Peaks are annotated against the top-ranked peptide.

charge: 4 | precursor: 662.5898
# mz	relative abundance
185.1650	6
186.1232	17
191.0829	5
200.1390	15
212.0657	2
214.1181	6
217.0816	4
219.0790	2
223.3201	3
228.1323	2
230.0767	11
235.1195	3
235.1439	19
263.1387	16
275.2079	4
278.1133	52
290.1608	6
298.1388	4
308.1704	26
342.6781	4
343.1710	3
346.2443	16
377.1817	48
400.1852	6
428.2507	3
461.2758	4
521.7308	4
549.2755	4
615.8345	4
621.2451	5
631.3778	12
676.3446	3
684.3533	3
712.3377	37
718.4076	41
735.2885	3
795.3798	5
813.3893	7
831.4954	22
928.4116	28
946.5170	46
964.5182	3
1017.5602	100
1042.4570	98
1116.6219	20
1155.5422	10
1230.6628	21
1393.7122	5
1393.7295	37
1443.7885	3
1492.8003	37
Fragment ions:
ion	m/z
y2 +KK	275.2079
y3 +A	346.2443
y4 +D	461.2758
y6 +GL	631.3778
y7 +S	718.4076
y8 +L	831.4954
y9 +D	946.5170
y10 +A	1017.5602
y11 +V	1116.6219
y12 +N	1230.6628
y12^2+	615.8345
y13 +Y	1393.7295
y14 +V	1492.8003
b3 +GLH	308.1704
b6 +PSG	549.2755
b7 +Y	712.3377
b8 +T	813.3893
b9 +D	928.4116
b10 +N	1042.4570
b10^2+	521.7308
b11 +I	1155.5422
b3-H2O	290.1608
b8-H2O	795.3798
NV-CO internal	186.1232
AK internal	200.1390
NV internal	214.1181
TD internal	217.0816
NI internal	228.1323
DN internal	230.0767
HP internal	235.1195
VY-CO internal	235.1439
VY internal	263.1387
YN internal	278.1133
VYN internal	377.1817
NVAD internal	400.1852
LDAK internal	428.2507
Peptide call: GLHPSGYTDNIVYNVADLSGLDAKK
ID confidence: near certain, 99%
Other possibilities: none in contention
Elemental formula: C117H183N31O39
Theoretical neutral mass: 2646.3289 Da
Precursor error: +0.4 ppm
Share of listed intensity explained: 94%
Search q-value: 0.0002
Source protein: Large ribosomal subunit protein eL32 (rpl32e, A0A060HFU5)
Protein positions: 69-93
Order taken from the database: G1-H3, P4-G6, G20-L21

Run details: Sample organism: Nitrososphaera viennensis EN76. Experimental condition: strain: EN76; material: cells; treatment: copper limitation (TETA chelator); time: 13 days; extract: TRIzol protein extract. The digesting enzyme was trypsin. Spectra were acquired on Q Exactive Plus. These are deconvoluted peaks, so an ion of higher charge, the precursor included, can appear at its 1+ m/z.